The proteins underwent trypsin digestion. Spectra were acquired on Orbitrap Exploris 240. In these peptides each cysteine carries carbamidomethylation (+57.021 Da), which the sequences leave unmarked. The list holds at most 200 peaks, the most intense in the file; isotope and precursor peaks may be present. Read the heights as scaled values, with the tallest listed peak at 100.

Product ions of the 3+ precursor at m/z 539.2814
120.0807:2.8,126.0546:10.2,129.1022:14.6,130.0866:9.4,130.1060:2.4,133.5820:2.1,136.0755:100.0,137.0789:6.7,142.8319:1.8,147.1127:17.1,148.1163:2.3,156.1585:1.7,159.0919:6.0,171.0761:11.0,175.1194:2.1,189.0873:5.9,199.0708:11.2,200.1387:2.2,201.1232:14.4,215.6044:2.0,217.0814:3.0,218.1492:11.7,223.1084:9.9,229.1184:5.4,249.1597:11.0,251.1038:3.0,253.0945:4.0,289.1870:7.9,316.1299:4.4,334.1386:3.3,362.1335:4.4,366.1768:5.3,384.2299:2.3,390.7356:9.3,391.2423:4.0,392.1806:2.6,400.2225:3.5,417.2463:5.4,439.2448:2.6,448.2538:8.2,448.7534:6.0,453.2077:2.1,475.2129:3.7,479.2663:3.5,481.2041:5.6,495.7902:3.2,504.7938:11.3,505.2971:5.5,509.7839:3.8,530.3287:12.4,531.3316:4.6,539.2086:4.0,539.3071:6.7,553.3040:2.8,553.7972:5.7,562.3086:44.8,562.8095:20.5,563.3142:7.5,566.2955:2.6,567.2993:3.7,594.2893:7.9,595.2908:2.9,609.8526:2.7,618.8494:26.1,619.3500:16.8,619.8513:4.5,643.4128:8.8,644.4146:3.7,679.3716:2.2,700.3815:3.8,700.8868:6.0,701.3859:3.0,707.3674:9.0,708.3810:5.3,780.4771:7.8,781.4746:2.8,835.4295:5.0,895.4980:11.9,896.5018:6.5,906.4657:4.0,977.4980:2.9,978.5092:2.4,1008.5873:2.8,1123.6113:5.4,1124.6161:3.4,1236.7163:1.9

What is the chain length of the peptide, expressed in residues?
14 residues long.

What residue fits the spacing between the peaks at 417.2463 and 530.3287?
Delta = 113.0824; match: leucine or isoleucine (L/I) (residue mass 113.0841).

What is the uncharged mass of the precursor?
That works out to 1614.822 Da: (m/z − 1.00728) × 3.

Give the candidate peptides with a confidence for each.
* ESYLN[+0.9840]IDHIIQAAK, 0.99

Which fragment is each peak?
129.1022 y1-H2O+, 130.0866 y1-NH3+, 130.1060 y1-H2O+ M+1, 136.0755 Imm-Y, 137.0789 Imm-Y M+1, 147.1127 y1+, 148.1163 y1+ M+1, 189.0873 a2+, 199.0708 b2-H2O+, 200.1387 y2-H2O+, 201.1232 y2-NH3+, 217.0814 b2+, 218.1492 y2+, 223.1084 internal SY-CO, 229.1184 internal LN[+0.9840], 251.1038 internal SY, 253.0945 internal DH, 289.1870 y3+, 362.1335 b3-H2O+, 366.1768 internal IDH, 390.7356 y7++, 392.1806 internal YLN[+0.9840], 400.2225 y4-NH3+, 417.2463 y4+, 439.2448 y8-H2O++, 448.2538 y8++, 448.7534 y8++ M+1, 475.2129 b4-H2O+, 481.2041 internal N[+0.9840]IDH, 495.7902 y9-H2O++, 504.7938 y9++, 505.2971 y9++ M+1, 530.3287 y5+, 531.3316 y5+ M+1, 553.3040 y10-H2O++, 553.7972 y10-NH3++, 562.3086 y10++, 562.8095 y10++ M+1, 563.3142 y10++ M+2, 618.8494 y11++, 619.3500 y11++ M+1, 619.8513 y11++ M+2, 643.4128 y6+, 644.4146 y6+ M+1, 700.3815 y12++, 700.8868 y12++ M+1, 701.3859 y12++ M+2, 780.4771 y7+, 781.4746 y7+ M+1, 895.4980 y8+, 896.5018 y8+ M+1, 1008.5873 y9+, 1123.6113 y10+, 1124.6161 y10+ M+1

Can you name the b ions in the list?
b2.